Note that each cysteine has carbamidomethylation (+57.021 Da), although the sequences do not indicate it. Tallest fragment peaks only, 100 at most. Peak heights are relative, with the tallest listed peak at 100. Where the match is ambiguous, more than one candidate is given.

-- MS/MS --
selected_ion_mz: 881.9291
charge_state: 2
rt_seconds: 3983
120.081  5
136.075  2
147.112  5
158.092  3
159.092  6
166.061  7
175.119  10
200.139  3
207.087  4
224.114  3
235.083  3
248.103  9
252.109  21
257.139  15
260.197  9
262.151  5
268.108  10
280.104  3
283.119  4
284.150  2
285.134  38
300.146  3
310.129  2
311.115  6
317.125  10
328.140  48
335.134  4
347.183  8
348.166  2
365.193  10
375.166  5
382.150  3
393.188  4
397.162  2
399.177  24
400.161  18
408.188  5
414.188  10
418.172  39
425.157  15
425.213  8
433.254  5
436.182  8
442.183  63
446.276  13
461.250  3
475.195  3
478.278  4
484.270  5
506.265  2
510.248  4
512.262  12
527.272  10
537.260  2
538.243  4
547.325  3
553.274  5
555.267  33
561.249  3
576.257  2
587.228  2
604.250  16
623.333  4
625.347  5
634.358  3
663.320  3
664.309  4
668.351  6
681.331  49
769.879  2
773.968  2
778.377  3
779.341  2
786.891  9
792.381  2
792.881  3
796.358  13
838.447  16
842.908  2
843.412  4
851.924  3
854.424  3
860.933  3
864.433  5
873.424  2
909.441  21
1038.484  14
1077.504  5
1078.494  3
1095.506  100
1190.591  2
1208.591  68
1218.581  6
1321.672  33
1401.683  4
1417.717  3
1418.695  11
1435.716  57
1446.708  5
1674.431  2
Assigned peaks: 175.119: y1; 262.151: y2; 425.213: y3; 553.274: y4; 681.331: y5; 796.358: y6; 909.441: y7; 1038.484: y8; 1095.506: y9; 1208.591: y10; 1321.672: y11; 1435.716: y12; 786.891: y13++; 328.140: b2; 442.183: b3; 555.267: b4; 668.351: b5; 158.092: y1-NH3; 408.188: y3-NH3; 663.320: y5-H2O; 664.309: y5-NH3; 1077.504: y9-H2O; 1417.717: y12-H2O; 1418.695: y12-NH3; 778.377: y13-NH3++; 310.129: b2-H2O; 425.157: b3-NH3; 537.260: b4-H2O; 538.243: b4-NH3; 300.146: a2; 414.188: a3; 527.272: a4; 224.114: HN-CO internal; 252.109: HN internal; 365.193: HNL internal; 478.278: HNLL internal; 120.081: imm. F; 136.075: imm. Y
ID: (carb)-FHNLLGEIDQQYSR
Match confidence: 99%
Modifications: carbamylation on the N-terminus; Theoretical neutral mass: 1761.8434 Da; Precursor mass error: +0.1 ppm; Intensity explained: 62%; Cleavages seen: 13 of 13; Protein match: Signal transducer and activator of transcription 3 (STAT3, P40763); Protein positions: 57-70; Order not fixed by the main ion series: none

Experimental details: The material is from Homo sapiens. Fragmentation used: HCD.